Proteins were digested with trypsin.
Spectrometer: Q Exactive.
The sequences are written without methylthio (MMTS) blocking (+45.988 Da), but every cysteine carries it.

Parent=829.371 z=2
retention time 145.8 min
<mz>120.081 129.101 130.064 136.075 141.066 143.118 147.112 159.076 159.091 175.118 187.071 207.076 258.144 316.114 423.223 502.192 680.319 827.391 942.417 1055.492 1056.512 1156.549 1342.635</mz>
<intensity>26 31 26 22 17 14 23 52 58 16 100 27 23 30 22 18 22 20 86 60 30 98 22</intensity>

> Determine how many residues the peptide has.
Length: 13 residues.

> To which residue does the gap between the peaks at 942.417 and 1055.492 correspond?
Subtraction gives 113.075, which matches the residue mass of leucine or isoleucine (L/I) (113.084).

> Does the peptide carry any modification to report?
Negative.

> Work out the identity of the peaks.
147.112 y1, 423.223 y3, 680.319 y5, 827.391 y6, 942.417 y7, 1055.492 y8, 1156.549 y9, 1342.635 y10, 187.071 b2, 316.114 b3, 502.192 b4, 129.101 y1-18, 258.144 y2-18, 159.076 a2, 120.081 immonium F, 159.091 immonium W

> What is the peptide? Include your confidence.
GEEWTIDFEQFEK (confident)